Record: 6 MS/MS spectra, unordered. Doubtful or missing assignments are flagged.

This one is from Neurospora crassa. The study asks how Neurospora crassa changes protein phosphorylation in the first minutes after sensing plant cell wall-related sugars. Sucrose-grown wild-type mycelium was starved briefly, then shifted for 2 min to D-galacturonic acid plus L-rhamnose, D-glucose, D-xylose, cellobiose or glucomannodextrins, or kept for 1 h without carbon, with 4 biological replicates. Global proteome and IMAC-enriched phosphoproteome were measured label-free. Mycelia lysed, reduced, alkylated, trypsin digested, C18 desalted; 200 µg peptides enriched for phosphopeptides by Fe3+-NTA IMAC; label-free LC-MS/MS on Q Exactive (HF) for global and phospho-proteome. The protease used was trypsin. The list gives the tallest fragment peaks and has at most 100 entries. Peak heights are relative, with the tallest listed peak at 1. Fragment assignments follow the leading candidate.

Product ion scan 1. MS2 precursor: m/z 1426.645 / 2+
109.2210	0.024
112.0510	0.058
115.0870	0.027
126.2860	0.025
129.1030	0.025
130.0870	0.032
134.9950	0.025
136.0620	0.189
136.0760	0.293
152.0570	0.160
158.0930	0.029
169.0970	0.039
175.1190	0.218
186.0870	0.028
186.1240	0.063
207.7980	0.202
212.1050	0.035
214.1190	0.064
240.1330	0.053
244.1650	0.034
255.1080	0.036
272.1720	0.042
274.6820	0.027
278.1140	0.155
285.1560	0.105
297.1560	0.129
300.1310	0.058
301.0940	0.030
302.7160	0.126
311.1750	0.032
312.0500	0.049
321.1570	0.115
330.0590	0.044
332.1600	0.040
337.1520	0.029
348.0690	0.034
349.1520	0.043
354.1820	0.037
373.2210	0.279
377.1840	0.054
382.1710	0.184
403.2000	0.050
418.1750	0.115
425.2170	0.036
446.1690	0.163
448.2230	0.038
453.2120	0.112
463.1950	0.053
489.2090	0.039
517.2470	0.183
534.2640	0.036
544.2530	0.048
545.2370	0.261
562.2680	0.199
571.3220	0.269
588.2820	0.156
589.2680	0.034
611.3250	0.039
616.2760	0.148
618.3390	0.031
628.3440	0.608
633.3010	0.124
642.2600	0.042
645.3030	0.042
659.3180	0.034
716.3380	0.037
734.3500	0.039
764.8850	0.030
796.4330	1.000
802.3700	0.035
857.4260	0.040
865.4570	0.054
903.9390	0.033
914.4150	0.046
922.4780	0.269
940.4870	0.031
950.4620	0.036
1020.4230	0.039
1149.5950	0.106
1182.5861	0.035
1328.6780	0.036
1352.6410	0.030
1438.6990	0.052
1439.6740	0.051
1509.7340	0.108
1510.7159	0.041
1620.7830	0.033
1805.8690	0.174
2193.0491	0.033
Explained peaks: 175.1190 is y1; 373.2210 is y3; 571.3220 is y5; 628.3440 is y6; 796.4330 is y8; 186.0870 is b3; 349.1520 is b4; 463.1950 is b5; 562.2680 is b6; 633.3010 is b7; 734.3500 is b8; 865.4570 is y9-98; 922.4780 is y10-98; 1149.5950 is y12-98; 1438.6990 is y15-98; 1509.7340 is y16-98; 1805.8690 is y19-98; 2193.0491 is y23-98; 446.1690 is b5-17; 544.2530 is b6-18; 545.2370 is b6-17; 616.2760 is b7-17; 716.3380 is b8-18; 158.0930 is a3; 321.1570 is a4; 169.0970 is PA internal; 186.1240 is NV-28 internal; 212.1050 is NP internal; 214.1190 is NV internal; 278.1140 is YN internal; 285.1560 is NVA internal; 297.1560 is PAQ internal; 377.1840 is YNV internal; 448.2230 is AYNV internal; 136.0760 is imm(Y)
Putative peptide: GGAYNVATTNPAQASSDNLGS(ph)PAGPTPTR - almost certain, 99%
Bonds covered: 11 of 28 | Neutral mass: 2851.275 Da

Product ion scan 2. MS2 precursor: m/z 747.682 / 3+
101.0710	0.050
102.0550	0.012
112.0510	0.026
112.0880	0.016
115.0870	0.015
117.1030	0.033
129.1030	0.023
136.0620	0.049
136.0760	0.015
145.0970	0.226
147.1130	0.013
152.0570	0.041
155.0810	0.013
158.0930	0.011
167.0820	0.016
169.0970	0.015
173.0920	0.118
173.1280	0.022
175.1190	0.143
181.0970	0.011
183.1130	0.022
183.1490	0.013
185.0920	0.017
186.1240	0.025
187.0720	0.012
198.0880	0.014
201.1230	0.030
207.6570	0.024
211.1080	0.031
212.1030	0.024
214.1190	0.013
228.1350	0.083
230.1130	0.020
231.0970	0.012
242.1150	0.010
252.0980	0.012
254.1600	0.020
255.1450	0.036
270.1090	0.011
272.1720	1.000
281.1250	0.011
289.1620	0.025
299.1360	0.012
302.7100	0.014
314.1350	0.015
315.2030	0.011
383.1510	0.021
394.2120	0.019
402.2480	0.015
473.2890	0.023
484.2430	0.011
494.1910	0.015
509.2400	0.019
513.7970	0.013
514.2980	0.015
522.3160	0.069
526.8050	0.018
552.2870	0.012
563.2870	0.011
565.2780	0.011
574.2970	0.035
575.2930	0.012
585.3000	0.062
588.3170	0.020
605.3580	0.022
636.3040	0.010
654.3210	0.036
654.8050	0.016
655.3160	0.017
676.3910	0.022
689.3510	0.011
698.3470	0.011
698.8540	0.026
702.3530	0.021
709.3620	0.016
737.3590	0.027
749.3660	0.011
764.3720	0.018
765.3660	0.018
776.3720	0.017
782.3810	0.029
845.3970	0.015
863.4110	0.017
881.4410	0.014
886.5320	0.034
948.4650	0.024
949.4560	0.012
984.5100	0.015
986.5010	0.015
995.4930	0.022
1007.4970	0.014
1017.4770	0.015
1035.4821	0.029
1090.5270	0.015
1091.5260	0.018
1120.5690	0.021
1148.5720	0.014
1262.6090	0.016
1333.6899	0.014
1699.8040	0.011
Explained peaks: 175.1190 is y1; 272.1720 is y2; 585.3000 is y5; 173.0920 is b2; 230.1130 is b3; 574.2970 is b6; 737.3590 is b7; 1035.4821 is b10; 1148.5720 is b11; 1262.6090 is b12; 158.0930 is y1-17; 254.1600 is y2-18; 255.1450 is y2-17; 654.3210 is y6-98; 782.3810 is y7-98; 881.4410 is y8-98; 995.4930 is y9-98; 155.0810 is b2-18; 212.1030 is b3-18; 299.1360 is b4-18; 1017.4770 is b10-18; 509.2400 is b10-18(2+); 145.0970 is a2; 709.3620 is a7; 1007.4970 is a10; 1120.5690 is a11; 173.1280 is SL-28 internal; 183.1130 is SL-18 internal; 186.1240 is NV-28 internal; 201.1230 is SL internal; 214.1190 is NV internal; 228.1350 is LN internal; 314.1350 is PTD internal; 101.0710 is imm(Q); 112.0880 is imm(R-17); 136.0760 is imm(Y)
Putative peptide: TAGSTRYPNSLNVQS(ph)PTDPR - almost certain, 99%
Bonds covered: 10 of 19 | Neutral mass: 2240.024 Da

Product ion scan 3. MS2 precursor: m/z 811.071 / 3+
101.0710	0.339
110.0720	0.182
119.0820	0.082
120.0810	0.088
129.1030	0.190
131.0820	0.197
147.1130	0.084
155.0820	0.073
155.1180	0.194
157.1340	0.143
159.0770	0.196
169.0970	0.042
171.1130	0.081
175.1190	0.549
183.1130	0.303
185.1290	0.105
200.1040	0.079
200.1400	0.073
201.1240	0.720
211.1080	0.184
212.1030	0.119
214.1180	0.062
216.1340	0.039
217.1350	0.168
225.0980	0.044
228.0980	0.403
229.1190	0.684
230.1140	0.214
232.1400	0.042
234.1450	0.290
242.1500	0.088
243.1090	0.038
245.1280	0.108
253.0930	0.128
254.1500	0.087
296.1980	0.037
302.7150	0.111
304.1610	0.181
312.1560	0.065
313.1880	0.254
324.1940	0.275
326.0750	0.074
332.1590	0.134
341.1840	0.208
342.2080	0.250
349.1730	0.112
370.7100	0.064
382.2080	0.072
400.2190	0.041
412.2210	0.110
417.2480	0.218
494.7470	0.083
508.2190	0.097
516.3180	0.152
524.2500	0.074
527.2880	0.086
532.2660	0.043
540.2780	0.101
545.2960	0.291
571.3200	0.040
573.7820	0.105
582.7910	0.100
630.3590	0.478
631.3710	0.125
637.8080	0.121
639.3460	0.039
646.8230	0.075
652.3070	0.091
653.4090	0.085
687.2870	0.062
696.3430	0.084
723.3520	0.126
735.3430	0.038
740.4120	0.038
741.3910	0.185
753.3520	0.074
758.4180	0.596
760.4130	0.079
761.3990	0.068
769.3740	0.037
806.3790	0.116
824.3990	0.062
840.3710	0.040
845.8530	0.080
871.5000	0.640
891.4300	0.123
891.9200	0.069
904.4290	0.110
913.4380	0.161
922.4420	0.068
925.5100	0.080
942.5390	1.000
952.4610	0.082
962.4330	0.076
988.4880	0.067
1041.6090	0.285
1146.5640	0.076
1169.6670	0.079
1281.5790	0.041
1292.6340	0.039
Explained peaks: 175.1190 is y1; 304.1610 is y2; 417.2480 is y3; 516.3180 is y4; 630.3590 is y5; 758.4180 is y6; 871.5000 is y7; 942.5390 is y8; 1041.6090 is y9; 1169.6670 is y10; 159.0770 is b2; 326.0750 is b3; 400.2190 is y3-17; 740.4120 is y6-18; 741.3910 is y6-17; 370.7100 is y6-18(2+); 925.5100 is y8-17; 228.0980 is b3-98; 341.1840 is b4-98; 412.2210 is b5-98; 540.2780 is b6-98; 639.3460 is b7-98; 891.4300 is b9-98; 532.2660 is b11-98(2+); 582.7910 is b12-98(2+); 1292.6340 is b13-98; 646.8230 is b13-98(2+); 687.2870 is b13-17(2+); 131.0820 is a2; 157.1340 is IA-28 internal; 171.1130 is VA internal; 185.1290 is IA internal; 200.1040 is AQ internal; 212.1030 is TQ-18 internal; 214.1180 is NV internal; 225.0980 is HD-28 internal; 230.1140 is TQ internal; 242.1500 is LQ internal; 243.1090 is QN internal; 253.0930 is HD internal; 313.1880 is IAQ internal; 101.0710 is imm(Q); 110.0720 is imm(H)
Putative peptide: SAS(ph)IAQVHDTATQVALQNVIER - highly likely, 90%; or S(ph)ASIAQVHDTATQVALQNVIER - less likely, 5%
Positional isomers that this scan does not fully resolve.
Bonds covered: 12 of 21 | Neutral mass: 2430.191 Da

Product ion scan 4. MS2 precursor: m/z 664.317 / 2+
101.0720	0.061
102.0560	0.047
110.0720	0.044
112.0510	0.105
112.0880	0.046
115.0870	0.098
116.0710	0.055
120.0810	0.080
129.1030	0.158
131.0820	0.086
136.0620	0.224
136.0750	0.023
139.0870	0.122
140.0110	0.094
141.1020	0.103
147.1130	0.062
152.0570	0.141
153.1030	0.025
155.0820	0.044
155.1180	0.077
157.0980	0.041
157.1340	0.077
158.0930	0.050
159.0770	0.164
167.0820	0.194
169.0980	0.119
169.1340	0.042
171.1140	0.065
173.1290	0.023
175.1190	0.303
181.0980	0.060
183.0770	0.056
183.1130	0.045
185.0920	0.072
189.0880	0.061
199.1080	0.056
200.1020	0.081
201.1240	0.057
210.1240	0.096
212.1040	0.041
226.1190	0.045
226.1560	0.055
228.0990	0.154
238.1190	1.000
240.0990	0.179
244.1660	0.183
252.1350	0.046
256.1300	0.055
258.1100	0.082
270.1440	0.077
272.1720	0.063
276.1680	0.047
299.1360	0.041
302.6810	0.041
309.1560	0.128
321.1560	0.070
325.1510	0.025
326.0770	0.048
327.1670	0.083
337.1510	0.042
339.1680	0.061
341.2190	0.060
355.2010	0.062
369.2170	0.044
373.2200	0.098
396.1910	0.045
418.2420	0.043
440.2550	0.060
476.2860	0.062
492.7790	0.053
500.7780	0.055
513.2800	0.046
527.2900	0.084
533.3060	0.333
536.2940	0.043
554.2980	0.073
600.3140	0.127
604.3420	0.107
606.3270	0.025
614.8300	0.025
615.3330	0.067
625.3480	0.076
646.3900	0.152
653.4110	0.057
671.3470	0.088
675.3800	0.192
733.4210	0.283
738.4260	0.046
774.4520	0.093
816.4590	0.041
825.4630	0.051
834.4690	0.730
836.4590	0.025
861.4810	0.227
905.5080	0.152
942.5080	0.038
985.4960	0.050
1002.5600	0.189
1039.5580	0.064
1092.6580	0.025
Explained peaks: 175.1190 is y1; 276.1680 is y2; 476.2860 is y4; 533.3060 is y5; 646.3900 is y6; 733.4210 is y7; 834.4690 is y8; 905.5080 is y9; 1002.5600 is y10; 159.0770 is b2; 326.0770 is b3; 158.0930 is y1-17; 816.4590 is y8-18; 492.7790 is y10-18(2+); 536.2940 is y11-98(2+); 228.0990 is b3-98; 325.1510 is b4-98; 396.1910 is b5-98; 131.0820 is a2; 615.3330 is precursor-98(2+); 252.1350 is PAT-18 internal; 270.1440 is PAT internal; 112.0880 is imm(R-17)
Putative peptide: SAS(ph)PATSIGSLTR - almost certain, 99%
Bonds covered: 10 of 12 | Neutral mass: 1326.619 Da

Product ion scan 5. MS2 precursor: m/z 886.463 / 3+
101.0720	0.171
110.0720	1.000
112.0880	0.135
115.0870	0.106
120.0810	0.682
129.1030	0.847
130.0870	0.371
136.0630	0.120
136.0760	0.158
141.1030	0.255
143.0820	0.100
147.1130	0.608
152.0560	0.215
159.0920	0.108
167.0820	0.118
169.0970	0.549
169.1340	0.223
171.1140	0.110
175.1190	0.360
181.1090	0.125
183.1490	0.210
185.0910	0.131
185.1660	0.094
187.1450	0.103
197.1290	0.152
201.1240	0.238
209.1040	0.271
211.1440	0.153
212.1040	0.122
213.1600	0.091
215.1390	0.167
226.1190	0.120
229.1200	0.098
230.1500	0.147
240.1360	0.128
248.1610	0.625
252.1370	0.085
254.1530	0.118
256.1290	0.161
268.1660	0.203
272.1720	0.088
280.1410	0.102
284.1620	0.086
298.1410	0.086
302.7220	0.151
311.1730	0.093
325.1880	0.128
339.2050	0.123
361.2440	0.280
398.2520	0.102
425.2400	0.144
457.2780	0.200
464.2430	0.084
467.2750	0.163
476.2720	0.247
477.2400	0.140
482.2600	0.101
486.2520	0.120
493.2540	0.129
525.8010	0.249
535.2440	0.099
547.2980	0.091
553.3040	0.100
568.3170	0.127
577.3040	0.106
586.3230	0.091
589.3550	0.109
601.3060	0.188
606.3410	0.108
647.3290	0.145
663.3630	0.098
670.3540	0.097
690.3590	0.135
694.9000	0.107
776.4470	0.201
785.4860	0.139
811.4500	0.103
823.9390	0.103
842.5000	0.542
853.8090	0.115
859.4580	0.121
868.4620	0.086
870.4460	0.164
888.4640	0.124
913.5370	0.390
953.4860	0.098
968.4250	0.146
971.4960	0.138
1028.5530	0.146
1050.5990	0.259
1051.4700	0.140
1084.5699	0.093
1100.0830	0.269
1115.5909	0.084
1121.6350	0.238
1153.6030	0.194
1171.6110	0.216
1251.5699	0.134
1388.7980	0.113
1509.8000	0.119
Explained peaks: 147.1130 is y1; 248.1610 is y2; 361.2440 is y3; 476.2720 is y4; 589.3550 is y5; 785.4860 is y7; 842.5000 is y8; 913.5370 is y9; 457.2780 is y9(2+); 1050.5990 is y10; 525.8010 is y10(2+); 1121.6350 is y11; 1388.7980 is y14; 694.9000 is y14(2+); 398.2520 is b3; 968.4250 is b9; 535.2440 is b10(2+); 129.1030 is y1-18; 130.0870 is y1-17; 230.1500 is y2-18; 467.2750 is b4-18; 568.3170 is b5-18; 870.4460 is b9-98; 971.4960 is b10-98; 1051.4700 is b10-18; 486.2520 is b10-98(2+); 1084.5699 is b11-98; 1171.6110 is b12-98; 1251.5699 is b12-18; 670.3540 is b14-98(2+); 1509.8000 is b16-98; 823.9390 is b17-98(2+); 859.4580 is b18-98(2+); 1100.0830 is b23-98(2+); 853.8090 is precursor-98(3+); 141.1030 is PA-28 internal; 167.0820 is SP-18 internal; 169.0970 is PA internal; 169.1340 is PV-28 internal; 171.1140 is AV internal; 181.1090 is AH-28 internal; 185.0910 is SP internal; 185.1660 is VI-28 internal; 187.1450 is TL-28 internal; 197.1290 is PV internal; 201.1240 is LS internal; 209.1040 is AH internal; 213.1600 is VI internal; 215.1390 is TL internal; 226.1190 is AGP internal; 229.1200 is ID internal; 254.1530 is GPV internal; 256.1290 is SPA internal; 268.1660 is PAV internal; 280.1410 is AHA internal; 325.1880 is AGPV internal; 339.2050 is PAVA internal; 425.2400 is PVID internal; 547.2980 is PAVAHA internal; 101.0720 is imm(Q); 110.0720 is imm(H); 112.0880 is imm(R-17)
Putative peptide: RIQSTS(ph)SGATLSPAVAHAGPVIDITK - about even, 40%; or RIQS(ph)TSSGATLSPAVAHAGPVIDITK - less likely, 30%; or RIQSTSS(ph)GATLSPAVAHAGPVIDITK - less likely, 20%; or RIQST(ph)SSGATLSPAVAHAGPVIDITK - less likely, 10%
Positional isomers that this scan does not fully resolve.
Neutral mass: 2656.367 Da

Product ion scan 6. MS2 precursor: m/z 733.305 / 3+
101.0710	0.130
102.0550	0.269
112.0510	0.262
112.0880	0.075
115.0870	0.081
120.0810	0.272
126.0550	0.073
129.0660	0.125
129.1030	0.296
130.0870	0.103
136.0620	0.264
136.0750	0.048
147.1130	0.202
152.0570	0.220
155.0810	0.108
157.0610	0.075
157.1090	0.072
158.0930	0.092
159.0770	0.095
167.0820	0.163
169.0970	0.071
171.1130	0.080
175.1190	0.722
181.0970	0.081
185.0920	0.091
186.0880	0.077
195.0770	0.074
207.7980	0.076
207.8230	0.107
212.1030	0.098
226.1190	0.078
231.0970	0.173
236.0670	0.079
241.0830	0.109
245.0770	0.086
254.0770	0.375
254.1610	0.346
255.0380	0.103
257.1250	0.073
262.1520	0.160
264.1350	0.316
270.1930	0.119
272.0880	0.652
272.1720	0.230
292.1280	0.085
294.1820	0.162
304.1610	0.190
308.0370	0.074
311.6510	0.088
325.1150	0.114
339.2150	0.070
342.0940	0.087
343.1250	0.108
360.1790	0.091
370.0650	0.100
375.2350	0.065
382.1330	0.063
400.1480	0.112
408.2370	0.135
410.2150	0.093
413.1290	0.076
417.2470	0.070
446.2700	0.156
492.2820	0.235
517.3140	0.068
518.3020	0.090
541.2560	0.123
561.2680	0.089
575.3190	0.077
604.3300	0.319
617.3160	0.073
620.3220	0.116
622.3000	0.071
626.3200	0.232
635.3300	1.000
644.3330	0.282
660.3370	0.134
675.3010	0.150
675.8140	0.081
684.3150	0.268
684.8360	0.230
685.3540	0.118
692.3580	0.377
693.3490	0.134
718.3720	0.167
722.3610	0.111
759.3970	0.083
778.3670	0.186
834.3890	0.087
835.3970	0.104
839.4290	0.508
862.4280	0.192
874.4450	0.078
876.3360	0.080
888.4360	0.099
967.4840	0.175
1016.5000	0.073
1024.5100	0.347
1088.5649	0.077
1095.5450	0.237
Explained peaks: 175.1190 is y1; 304.1610 is y2; 561.2680 is y4; 660.3370 is y5; 759.3970 is y6; 888.4360 is y7; 1016.5000 is y8; 157.1090 is y1-18; 158.0930 is y1-17; 101.0710 is imm(Q); 102.0550 is imm(E); 112.0880 is imm(R-17)
Putative peptide: ST(ph)PPPPDSAT(ph)AQEVVQEER - less likely, 20%; or S(ph)T(ph)PPPPDSATAQEVVQEER - less likely, 20%; or STPPPPDS(ph)AT(ph)AQEVVQEER - less likely, 15%; or ST(ph)PPPPDS(ph)ATAQEVVQEER - less likely, 15%
Positional isomers that this scan does not fully resolve.
Neutral mass: 2196.893 Da